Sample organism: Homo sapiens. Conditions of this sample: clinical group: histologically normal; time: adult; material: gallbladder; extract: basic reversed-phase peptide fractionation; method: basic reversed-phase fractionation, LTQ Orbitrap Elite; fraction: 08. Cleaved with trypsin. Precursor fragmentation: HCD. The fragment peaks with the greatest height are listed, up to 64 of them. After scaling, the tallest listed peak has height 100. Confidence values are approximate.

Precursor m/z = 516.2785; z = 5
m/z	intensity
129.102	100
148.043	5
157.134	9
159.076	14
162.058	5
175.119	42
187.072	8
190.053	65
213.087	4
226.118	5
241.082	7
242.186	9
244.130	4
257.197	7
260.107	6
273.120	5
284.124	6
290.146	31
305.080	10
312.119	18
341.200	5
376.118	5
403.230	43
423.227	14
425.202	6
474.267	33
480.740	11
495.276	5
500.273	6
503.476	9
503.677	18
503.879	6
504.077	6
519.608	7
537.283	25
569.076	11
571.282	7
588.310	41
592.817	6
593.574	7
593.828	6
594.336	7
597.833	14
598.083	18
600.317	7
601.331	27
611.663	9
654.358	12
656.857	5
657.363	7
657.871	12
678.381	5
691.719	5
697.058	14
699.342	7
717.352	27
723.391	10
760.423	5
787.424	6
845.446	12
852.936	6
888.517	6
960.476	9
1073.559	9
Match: [+42.0106]-M[+15.9949]DAIKKKMQMLKLDKENAIDR 50%; alternatively [+42.0106]-M[+15.9949]DAIKKKMQMLKLDKENALDR 50%
The I/L forms fit the peaks equally well.
Marked peaks (top candidate): 175.119 = y1 | 290.146 = y2 | 403.230 = y3 | 474.267 = y4 | 588.310 = y5 | 717.352 = y6 | 845.446 = y7 | 423.227 = y7^2 | 960.476 = y8 | 480.740 = y8^2 | 1073.559 = y9 | 537.283 = y9^2 | 601.331 = y10^2 | 657.871 = y11^2 | 723.391 = y12^2 | 787.424 = y13^2 | 852.936 = y14^2 | 611.663 = y15^3 | 654.358 = y16^3 | 697.058 = y17^3 | 190.053 = b1 | 305.080 = b2 | 376.118 = b3 | 273.120 = y2-NH3 | 571.282 = y5-NH3 | 699.342 = y6-H2O | 592.817 = y10-NH3^2 | 241.082 = b2-CH4SO | 312.119 = b3-CH4SO | 425.202 = b4-CH4SO | 162.058 = a1 | 503.476 = precursor-CH4SO^5 | 159.076 = internal DA-CO | 187.072 = internal DA | 242.186 = internal IK | 244.130 = internal DK | 257.197 = internal KK | 260.107 = internal MQ | 503.677 = precursor-CH4SO^5 iso1 | 503.879 = precursor-CH4SO^5 iso2 | 504.077 = precursor-CH4SO^5 iso3